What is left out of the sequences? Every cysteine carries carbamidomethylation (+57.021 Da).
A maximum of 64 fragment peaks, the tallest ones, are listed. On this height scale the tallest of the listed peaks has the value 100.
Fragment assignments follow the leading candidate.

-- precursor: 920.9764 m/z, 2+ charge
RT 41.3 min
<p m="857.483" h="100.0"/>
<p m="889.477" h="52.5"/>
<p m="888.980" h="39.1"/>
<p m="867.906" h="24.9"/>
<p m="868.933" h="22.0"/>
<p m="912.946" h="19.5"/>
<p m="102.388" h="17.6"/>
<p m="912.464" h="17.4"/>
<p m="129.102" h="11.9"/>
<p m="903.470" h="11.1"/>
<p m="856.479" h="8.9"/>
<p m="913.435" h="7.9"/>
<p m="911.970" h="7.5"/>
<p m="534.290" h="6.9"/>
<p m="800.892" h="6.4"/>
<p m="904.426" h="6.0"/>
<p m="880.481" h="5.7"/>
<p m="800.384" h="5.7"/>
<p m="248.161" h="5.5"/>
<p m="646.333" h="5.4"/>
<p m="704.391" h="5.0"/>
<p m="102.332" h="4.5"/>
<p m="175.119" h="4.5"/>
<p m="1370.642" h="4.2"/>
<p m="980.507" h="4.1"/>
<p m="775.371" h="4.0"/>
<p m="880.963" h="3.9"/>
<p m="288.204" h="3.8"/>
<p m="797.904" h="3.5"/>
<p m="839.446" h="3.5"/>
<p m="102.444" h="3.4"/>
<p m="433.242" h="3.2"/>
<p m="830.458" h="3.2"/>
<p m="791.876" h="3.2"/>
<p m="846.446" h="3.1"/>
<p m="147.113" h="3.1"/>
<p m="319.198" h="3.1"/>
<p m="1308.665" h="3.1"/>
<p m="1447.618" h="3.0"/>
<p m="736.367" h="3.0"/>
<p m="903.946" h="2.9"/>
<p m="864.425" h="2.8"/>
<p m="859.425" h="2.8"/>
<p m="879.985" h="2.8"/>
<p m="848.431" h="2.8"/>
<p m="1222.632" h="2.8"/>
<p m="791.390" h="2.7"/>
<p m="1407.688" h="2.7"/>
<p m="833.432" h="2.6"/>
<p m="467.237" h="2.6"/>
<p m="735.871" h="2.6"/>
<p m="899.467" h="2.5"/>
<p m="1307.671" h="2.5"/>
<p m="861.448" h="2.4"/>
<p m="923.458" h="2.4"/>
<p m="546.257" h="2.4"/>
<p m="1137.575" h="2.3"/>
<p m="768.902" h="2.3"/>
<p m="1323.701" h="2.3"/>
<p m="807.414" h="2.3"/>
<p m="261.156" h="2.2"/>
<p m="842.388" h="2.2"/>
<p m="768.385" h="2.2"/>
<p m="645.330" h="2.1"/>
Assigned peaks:
m/z 147.113: y1
m/z 248.161: y2
m/z 319.198: y3
m/z 433.242: y4
m/z 534.290: y5
m/z 704.391: y7
m/z 833.432: y8
m/z 980.507: y9
m/z 1222.632: y11
m/z 1323.701: y12
m/z 735.871: y13^2+
m/z 800.384: y14^2+
m/z 864.425: y15^2+
m/z 861.448: b7
m/z 1137.575: b9
m/z 1307.671: b11
m/z 129.102: y1-H2O
m/z 768.385: y14-CH4SO^2+
m/z 791.390: y14-H2O^2+
m/z 791.876: y14-NH3^2+
m/z 645.330: b11-H2O^2+
m/z 888.980: precursor-CH4SO^2+
m/z 911.970: precursor-H2O^2+
m/z 912.464: precursor-NH3^2+
m/z 736.367: y13^2+ isotope
m/z 800.892: y14^2+ isotope
m/z 889.477: precursor-CH4SO^2+ isotope
m/z 1308.665: b11 isotope
Sequences that fit:
- LKEM[+15.9949]TNKFEAVTNATK [0.99]
Mods: oxidation on M4
Elemental formula: C79H133N21O27S
Precursor error: -1.0 ppm
Bond coverage: 13 of 15
Stretches of unproven order: N6-K7, A10-V11

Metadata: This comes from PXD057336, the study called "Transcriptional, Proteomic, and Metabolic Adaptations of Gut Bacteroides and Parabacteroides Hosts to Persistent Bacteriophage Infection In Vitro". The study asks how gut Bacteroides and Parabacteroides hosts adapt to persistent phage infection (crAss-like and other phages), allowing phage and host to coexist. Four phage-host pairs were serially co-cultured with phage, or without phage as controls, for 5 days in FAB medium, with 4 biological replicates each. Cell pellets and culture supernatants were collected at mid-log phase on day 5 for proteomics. Digestion was done with trypsin. Acquisition: HCD on Orbitrap Exploris 480.